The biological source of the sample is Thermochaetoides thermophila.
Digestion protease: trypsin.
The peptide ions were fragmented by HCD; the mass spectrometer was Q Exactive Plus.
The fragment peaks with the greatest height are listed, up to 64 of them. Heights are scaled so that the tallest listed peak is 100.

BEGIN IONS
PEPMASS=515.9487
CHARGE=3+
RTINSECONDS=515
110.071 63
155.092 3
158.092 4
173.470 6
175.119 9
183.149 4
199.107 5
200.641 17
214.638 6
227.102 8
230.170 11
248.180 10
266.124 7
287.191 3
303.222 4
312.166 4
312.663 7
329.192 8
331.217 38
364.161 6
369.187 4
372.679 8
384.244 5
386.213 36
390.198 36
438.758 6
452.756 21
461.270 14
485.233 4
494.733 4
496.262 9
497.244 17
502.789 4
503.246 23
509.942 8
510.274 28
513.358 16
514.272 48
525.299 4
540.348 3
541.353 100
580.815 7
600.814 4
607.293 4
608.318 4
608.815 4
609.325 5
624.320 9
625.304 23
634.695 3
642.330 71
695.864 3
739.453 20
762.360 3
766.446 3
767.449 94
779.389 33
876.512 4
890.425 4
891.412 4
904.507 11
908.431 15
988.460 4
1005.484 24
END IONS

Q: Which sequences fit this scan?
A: (tmt)-TPLPEHQQGPGR
Confidence in the match: 99%

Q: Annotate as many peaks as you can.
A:
mz,ion
110.071,imm(H)
158.092,y1-NH3
175.119,y1
199.107,PE-CO internal
227.102,PE internal
230.170,intact tag
266.124,HQ internal
303.222,a1
312.166,y3-NH3
329.192,y3
331.217,b1
364.161,PEH internal
369.187,y4-NH3
386.213,y4
390.198,y7^2
452.756,b6^2
494.733,y9-NH3^2
497.244,y5-NH3
503.246,y9^2
509.942,precursor-H2O^3
510.274,precursor-NH3^3
513.358,a3
514.272,y5
541.353,b3
580.815,b8^2
600.814,b9-NH3^2
608.318,y11^2
608.815,y11^2 isotope
609.325,b9^2
625.304,y6-NH3
642.330,y6
739.453,a5
762.360,y7-NH3
767.449,b5
779.389,y7
876.512,a6
890.425,y8-H2O
891.412,y8-NH3
904.507,b6
908.431,y8
988.460,y9-NH3
1005.484,y9